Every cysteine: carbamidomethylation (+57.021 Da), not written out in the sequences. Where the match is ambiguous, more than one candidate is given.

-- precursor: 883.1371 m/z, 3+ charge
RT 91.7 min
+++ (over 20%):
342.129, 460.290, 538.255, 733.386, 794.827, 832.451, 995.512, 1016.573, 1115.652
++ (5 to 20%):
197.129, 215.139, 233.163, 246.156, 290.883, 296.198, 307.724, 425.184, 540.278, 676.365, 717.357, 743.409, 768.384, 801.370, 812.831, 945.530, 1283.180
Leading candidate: NPTGAVEVQVPEDPVVALVGTDATLR [90%]
Modifications: none
Chemical formula: C115H191N31O40
Monoisotopic mass: 2646.3865 Da
Error: +1.1 ppm
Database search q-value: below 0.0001
Measured neutral mass: 2646.389 Da
Order taken from the database: N1-V6, E7-V8, Q9-V10, P11-V15, T21-D22, A23-R26
Explained peaks:
- int(VP), 197.129
- int(TL), 215.139
- int(PVV), 296.198
- int(PED), 342.129
- y4, 460.290
- int(PEDPV), 538.255
- b6, 540.278
- y6, 676.365
- y7, 733.386
- b8, 768.384
- y8, 832.451
- y9, 945.530
- b10, 995.512
- y10, 1016.573
- y11, 1115.652

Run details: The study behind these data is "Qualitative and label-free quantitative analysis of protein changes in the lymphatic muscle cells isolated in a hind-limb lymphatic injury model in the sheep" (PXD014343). Origin (species): Ovis aries. Proteolysis was carried out with trypsin. The measurements were made on Q Exactive.